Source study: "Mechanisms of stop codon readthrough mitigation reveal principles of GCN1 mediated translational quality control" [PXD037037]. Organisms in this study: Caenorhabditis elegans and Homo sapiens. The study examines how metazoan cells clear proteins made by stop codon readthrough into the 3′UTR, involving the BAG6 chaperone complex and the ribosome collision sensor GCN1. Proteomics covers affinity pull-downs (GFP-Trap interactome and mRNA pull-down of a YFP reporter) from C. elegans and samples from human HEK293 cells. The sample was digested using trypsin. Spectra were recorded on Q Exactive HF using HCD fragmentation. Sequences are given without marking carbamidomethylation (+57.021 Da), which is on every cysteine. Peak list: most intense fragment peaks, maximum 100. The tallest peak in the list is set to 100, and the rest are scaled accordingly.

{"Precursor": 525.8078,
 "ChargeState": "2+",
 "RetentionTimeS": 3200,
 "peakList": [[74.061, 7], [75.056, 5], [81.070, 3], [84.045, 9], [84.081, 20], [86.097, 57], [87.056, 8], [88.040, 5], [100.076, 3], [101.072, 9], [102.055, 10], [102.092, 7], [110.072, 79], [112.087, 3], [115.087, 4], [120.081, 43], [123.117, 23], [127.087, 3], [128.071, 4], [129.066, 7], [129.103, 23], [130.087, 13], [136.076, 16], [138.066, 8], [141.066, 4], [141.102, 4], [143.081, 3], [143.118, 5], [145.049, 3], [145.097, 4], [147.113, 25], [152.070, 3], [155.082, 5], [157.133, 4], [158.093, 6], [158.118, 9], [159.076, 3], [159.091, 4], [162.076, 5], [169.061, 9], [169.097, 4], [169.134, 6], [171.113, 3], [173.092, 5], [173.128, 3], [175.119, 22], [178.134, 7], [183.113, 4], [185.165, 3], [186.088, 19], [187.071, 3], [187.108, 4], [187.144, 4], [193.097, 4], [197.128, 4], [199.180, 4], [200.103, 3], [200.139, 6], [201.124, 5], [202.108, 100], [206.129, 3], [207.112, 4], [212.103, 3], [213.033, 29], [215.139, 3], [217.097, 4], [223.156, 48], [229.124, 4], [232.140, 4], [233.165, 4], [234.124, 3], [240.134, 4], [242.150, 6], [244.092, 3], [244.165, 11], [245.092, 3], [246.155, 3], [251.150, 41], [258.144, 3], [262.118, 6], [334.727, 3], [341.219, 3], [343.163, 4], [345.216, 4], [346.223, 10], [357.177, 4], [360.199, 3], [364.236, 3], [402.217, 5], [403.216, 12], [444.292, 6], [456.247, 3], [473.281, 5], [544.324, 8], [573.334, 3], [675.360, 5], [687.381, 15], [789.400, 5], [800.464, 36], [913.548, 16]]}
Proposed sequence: HLINEVVAR (99%)
Calculated mass: 1049.5982 Da
Error: +2.7 ppm
Backbone bonds with an ion: 7 of 8
Protein: K Homology domain-containing protein (fubl-1, Q17936)
Protein positions: 132-140
Observed mass: 1049.601 Da
Stretches of unproven order: none
Matched peaks: 84.045 is imm E-H2O; 86.097 is imm L/I; 87.056 is imm N; 102.055 is imm E; 110.072 is imm H; 112.087 is imm R-NH3; 158.093 is y1-NH3; 175.119 is y1; 223.156 is a2; 246.155 is y2; 251.150 is b2; 341.219 is int. LIN; 343.163 is int. NEV; 346.223 is b3-H2O; 357.177 is int. INE; 364.236 is b3; 444.292 is y4; 456.247 is int. INEV; 573.334 is y5; 687.381 is y6; 800.464 is y7; 913.548 is y8